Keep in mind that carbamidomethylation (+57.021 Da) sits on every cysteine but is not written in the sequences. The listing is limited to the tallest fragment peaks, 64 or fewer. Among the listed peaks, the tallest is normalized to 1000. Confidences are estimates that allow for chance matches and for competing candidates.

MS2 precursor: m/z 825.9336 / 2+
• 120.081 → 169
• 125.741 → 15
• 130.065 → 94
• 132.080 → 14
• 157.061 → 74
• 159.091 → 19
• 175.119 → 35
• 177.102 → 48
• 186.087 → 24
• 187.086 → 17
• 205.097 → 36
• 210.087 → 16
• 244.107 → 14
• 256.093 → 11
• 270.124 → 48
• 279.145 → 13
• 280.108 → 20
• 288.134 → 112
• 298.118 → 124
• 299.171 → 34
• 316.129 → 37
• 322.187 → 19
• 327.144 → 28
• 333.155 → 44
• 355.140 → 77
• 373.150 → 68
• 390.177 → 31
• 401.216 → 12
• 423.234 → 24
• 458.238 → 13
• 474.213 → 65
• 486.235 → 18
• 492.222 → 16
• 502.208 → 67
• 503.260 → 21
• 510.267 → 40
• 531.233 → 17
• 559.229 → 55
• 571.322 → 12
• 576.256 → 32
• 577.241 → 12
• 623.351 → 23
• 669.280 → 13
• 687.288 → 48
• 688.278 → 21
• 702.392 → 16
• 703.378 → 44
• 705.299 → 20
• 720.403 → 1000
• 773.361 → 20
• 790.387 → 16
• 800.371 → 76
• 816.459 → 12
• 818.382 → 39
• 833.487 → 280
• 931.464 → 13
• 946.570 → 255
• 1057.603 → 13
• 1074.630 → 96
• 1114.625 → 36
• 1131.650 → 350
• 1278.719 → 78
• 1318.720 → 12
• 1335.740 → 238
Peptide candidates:
1. EWGFGQLIPLSTFR	near certain
PTMs: none | Elemental formula: C79H115N19O20 | Mass error: -2.4 ppm | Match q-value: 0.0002 | Observed mass: 1649.853 Da | Order not shown by the fragments: E1-W2
Explained peaks:
- 120.081: immonium F
- 159.091: immonium W
- 175.119: y1
- 177.102: internal GF-CO
- 186.087: internal GQ
- 205.097: internal GF
- 244.107: internal WG
- 288.134: a2
- 298.118: b2-H2O
- 299.171: internal GQL
- 316.129: b2
- 322.187: y2
- 333.155: internal FGQ
- 355.140: b3-H2O
- 373.150: b3
- 390.177: internal GFGQ
- 423.234: y3
- 502.208: b4-H2O
- 510.267: y4
- 559.229: b5-H2O
- 577.241: b5
- 623.351: y5
- 687.288: b6-H2O
- 688.278: b6-NH3
- 702.392: y6-H2O
- 703.378: y6-NH3
- 705.299: b6
- 720.403: y6
- 790.387: a7
- 800.371: b7-H2O
- 816.459: y7-NH3
- 818.382: b7
- 833.487: y7
- 931.464: b8
- 946.570: y8
- 1057.603: y9-NH3
- 1074.630: y9
- 1114.625: y10-NH3
- 1131.650: y10
- 1278.719: y11
- 1318.720: y12-NH3
- 1335.740: y12

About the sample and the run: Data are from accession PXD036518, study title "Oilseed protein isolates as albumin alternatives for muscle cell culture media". Sample details: organism: Brassica napus; material: rapeseed protein isolate; extract: alkaline extraction, acid precipitation, soluble at pH 7.2, ultrafiltration 3 kDa. The proteins underwent trypsin digestion. Instrument = Orbitrap Exploris 480; fragmentation = HCD.